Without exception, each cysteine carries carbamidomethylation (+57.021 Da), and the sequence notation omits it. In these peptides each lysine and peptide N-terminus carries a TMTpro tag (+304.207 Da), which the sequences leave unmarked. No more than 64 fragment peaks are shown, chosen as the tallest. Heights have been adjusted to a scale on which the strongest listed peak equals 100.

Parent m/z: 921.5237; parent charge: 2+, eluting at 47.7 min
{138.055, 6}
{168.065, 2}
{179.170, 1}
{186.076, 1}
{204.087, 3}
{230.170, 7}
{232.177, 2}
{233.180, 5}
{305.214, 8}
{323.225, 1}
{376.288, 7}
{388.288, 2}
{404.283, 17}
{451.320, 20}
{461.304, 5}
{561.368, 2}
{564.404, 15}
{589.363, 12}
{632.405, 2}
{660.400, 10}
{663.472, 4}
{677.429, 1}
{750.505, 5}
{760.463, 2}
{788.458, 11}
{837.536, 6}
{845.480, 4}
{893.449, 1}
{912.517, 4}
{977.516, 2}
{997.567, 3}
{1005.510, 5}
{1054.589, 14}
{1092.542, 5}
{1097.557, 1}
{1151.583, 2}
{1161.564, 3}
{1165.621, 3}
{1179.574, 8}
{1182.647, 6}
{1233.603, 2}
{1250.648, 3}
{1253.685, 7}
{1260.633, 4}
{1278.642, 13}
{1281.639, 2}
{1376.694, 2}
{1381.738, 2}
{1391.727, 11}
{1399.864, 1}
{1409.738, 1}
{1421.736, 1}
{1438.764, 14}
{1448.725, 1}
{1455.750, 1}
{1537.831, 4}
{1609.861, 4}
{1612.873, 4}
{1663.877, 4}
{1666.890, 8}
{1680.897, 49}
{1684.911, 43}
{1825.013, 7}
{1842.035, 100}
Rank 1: VGQAQGCSSVLK
Confidence in the match: 99%
Alternative assignments: none close
PTMs: only the fixed ones
Theoretical neutral mass: 1841.0326 Da
Explained intensity: 67%
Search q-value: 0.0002
From protein: Syntaphilin (Snph, B5DF41)
Location: 332-343
Species: Rattus norvegicus
Neutral mass: 1841.033 Da
Peak assignments: y1 451.320, y2 564.404, y3 663.472, y4 750.505, y5 837.536, y6 997.567, y7 1054.589, y8 1182.647, y9 1253.685, y10 1381.738, y11 1438.764, b1 404.283, b2 461.304, b3 589.363, b4 660.400, b5 788.458, b6 845.480, b7 1005.510, b8 1092.542, b9 1179.574, b10 1278.642, b11 1391.727, y8-17 1165.621, y11-17 1421.736, b9-18 1161.564, b10-18 1260.633, a1 376.288, a3 561.368, a4 632.405, a5 760.463, a7 977.516, a9 1151.583, a10 1250.648, p-18^2+ 912.517, p 1842.035, tag ion 305.214

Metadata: The sample was prepared from Rattus norvegicus. The peptides result from digestion with trypsin. MS used: Q Exactive HF.